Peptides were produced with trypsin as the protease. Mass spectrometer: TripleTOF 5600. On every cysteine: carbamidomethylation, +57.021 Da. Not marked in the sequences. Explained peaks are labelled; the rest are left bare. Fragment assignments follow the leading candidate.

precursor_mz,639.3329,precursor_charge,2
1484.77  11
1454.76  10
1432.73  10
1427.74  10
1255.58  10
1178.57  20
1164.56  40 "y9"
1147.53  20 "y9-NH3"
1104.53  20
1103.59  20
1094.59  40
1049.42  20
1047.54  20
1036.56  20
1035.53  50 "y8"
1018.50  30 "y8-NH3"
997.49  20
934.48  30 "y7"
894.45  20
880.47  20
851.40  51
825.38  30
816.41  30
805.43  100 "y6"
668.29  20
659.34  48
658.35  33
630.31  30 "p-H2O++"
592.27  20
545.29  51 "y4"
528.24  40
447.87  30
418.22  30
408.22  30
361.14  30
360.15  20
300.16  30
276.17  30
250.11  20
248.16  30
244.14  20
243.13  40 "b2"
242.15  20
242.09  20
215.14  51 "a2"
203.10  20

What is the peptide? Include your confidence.
1. LETEFLHNFK	secure

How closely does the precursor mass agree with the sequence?
m/z (calc) = 639.3299; error = +4.7 ppm.

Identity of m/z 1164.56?
m/z 1164.56 is labelled y9, which refers to the last 9 residues (ETEFLHNFK), charge 1+.

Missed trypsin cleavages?
No.